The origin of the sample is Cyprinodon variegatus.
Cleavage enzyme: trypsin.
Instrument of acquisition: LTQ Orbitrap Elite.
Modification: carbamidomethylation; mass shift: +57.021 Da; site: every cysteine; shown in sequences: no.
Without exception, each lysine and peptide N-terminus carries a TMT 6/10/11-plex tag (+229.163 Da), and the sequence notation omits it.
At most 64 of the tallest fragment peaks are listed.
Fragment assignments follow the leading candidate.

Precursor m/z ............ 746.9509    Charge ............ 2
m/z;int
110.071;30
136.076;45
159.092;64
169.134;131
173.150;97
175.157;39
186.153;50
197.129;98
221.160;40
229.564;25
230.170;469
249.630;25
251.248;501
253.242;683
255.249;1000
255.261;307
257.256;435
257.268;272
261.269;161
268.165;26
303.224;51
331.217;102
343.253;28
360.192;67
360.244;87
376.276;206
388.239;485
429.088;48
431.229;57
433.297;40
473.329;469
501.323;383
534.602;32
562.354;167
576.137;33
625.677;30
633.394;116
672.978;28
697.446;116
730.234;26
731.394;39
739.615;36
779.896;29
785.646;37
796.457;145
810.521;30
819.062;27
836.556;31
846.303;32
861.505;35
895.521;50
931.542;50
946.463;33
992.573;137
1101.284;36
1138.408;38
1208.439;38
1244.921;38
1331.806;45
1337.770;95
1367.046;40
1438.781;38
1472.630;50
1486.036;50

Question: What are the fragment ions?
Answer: 388.24 -> b_2 | 230.17 -> whole tag | 473.33 -> a_3 | 501.32 -> b_3 | 376.28 -> y_1 | 562.35 -> y_2 | 796.46 -> y_4 | 992.57 -> y_6 | 697.45 -> b_5 | 633.39 -> y_3 | 331.22 -> b_1 | 360.24 -> a_2 | 360.19 -> internal PVY | 159.09 -> imm W | 431.23 -> internal PVYA | 303.22 -> a_1 | 895.52 -> y_5 | 931.54 -> b_7 | 136.08 -> imm Y | 268.17 -> internal GIP

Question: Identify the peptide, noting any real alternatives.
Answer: TGIPVYAWK, firm, 99%

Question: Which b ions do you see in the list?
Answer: b1, b2, b3, b5 and b7.

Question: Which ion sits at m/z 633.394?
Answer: Ion y_3 is the peak at m/z 633.394: the last 3 residues (AWK), charge 1+.